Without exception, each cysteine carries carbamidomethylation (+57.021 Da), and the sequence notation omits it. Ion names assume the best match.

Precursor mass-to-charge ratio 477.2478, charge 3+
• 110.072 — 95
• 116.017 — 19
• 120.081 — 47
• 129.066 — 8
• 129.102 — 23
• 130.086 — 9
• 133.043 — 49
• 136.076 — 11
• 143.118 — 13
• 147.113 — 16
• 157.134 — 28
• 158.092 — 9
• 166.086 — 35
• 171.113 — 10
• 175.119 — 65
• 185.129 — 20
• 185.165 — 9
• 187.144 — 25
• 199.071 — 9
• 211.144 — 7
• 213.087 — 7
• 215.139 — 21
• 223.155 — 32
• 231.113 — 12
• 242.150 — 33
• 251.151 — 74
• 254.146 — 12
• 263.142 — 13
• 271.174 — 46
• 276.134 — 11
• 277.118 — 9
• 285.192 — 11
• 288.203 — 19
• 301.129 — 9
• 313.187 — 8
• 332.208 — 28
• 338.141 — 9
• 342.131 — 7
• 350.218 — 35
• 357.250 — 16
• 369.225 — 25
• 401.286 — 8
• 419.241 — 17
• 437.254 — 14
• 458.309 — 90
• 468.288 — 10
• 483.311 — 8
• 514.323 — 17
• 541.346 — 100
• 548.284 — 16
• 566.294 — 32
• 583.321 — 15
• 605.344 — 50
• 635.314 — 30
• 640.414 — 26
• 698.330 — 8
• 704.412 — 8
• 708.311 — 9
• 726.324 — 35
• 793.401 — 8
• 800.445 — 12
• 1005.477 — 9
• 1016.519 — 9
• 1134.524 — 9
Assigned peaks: y1 175.119, y2 288.203, y3 401.286, y4 458.309, y5 605.344, y6 704.412, b2 251.151, b3 350.218, b4 437.254, b5 566.294, b6 726.324, y1-NH3 158.092, y2-NH3 271.174, y5-CH4SO 541.346, y6-CH4SO 640.414, y7-CH4SO 800.445, y9-CH4SO 1016.519, b3-H2O 332.208, b4-H2O 419.241, b5-H2O 548.284, b6-H2O 708.311, a2 223.155, a6 698.330, int GL-CO 143.118, int GL 171.113, Imm-H 110.072, Imm-C(cam) 133.043
ID: HLVSECVM(ox)GLLR (0.99)
Mods: oxidation on M8
Calculated mass: 1428.7217 Da
Matched intensity: 61%
Cleavages seen: 10 of 11
Residues whose order the peaks leave open: H1-L2

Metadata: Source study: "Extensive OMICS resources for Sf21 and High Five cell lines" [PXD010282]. Organisms in this study: Spodoptera frugiperda and Trichoplusia ni. The sample: strain: Sf21; material: cells; extract: tryptic peptides, high pH reversed-phase prefractionated; method: MaxQuant Andromeda peak list, HCD FTMS. The peptides come from proteins digested with trypsin. Fragment peaks have been charge-reduced to 1+ wherever their charge could be determined.